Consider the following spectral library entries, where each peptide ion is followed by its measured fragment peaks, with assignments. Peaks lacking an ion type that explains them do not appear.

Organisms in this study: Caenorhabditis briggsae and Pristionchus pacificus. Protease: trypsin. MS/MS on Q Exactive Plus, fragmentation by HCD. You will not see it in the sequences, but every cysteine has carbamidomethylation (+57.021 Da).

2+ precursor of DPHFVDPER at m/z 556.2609
84.045   6 [immonium E-H2O]
102.055   6 [immonium E]
110.072   46 [immonium H]
120.081   10 [immonium F]
175.120   23 [y(1)]
185.092   8 [a(2)]
207.124   4 [internal PH-CO]
213.087   6 [b(2)]
235.119   41 [internal PH]
257.139   7 [internal HF-CO]
285.135   17 [internal HF]
332.135   9 [b(3)-H2O]
350.146   12 [b(3)]
382.186   4 [internal PHF]
401.215   70 [y(3)]
450.223   100 [y(7)^2+]
489.744   7 [y(8)-H2O^2+]
498.749   70 [y(8)^2+]
516.239   9 [y(4)]
596.283   16 [b(5)]
615.309   22 [y(5)]
711.316   4 [b(6)]
762.378   56 [y(6)]
899.435   6 [y(7)]
Confidence in the match: confident, 99%